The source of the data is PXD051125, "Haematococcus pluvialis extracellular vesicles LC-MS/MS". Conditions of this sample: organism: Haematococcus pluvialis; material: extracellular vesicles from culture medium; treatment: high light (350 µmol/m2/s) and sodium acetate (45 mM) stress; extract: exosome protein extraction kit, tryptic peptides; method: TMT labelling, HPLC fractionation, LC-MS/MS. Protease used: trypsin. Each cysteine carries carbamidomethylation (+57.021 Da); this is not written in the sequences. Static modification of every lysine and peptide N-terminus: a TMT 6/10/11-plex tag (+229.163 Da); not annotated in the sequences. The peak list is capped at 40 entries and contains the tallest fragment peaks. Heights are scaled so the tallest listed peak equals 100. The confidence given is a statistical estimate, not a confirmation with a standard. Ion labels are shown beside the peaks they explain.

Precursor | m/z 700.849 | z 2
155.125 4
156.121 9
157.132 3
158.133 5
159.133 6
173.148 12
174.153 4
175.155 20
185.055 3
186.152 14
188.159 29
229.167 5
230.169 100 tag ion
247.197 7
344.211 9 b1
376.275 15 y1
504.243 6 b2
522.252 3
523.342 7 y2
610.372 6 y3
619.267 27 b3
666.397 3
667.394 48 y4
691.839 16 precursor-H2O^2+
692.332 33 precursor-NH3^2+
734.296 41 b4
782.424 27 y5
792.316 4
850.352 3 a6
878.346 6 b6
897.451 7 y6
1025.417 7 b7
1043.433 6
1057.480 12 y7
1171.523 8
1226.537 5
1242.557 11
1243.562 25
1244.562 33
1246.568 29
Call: NCDDGSFK, confident
Elemental formula: C53[13C]8H95N13[15N]2O20S
Share of listed intensity explained: 60%
Backbone bonds with an ion: 7 of 7
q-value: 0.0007
Stretches of unproven order: none